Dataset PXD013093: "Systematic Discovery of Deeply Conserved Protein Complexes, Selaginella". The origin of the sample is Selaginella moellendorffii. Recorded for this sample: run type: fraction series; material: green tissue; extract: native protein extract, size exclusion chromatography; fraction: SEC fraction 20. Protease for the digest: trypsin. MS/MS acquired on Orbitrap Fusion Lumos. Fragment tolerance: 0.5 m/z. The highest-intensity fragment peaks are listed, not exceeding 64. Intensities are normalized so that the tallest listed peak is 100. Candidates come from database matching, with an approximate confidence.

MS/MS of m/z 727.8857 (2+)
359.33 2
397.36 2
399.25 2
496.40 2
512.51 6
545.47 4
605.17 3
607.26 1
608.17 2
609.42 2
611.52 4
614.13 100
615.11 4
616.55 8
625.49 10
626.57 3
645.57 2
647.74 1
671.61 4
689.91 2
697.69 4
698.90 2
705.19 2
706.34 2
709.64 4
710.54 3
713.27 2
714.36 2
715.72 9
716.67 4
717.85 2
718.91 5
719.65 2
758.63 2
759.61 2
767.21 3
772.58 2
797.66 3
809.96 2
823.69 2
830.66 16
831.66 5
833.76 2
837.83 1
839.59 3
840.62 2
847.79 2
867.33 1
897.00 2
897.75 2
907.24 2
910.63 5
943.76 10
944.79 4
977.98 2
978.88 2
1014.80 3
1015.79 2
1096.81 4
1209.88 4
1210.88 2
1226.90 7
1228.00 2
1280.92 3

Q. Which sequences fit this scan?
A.
- IDPDALVDAWLAR (99%)

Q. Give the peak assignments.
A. 512.51 (b5) | 545.47 (y4) | 614.13 (y11^2) | 616.55 (y5) | 625.49 (b6) | 626.57 (b6 isotope) | 671.61 (y12^2) | 830.66 (y7) | 831.66 (y7 isotope) | 839.59 (b8) | 910.63 (b9) | 943.76 (y8) | 944.79 (y8 isotope) | 1014.80 (y9) | 1015.79 (y9 isotope) | 1096.81 (b10) | 1226.90 (y11) | 1228.00 (y11 isotope) | 1280.92 (b12)

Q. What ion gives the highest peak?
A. For m/z 614.13, the assignment is y11^2: the last 11 residues (PDALVDAWLAR), charge 2+.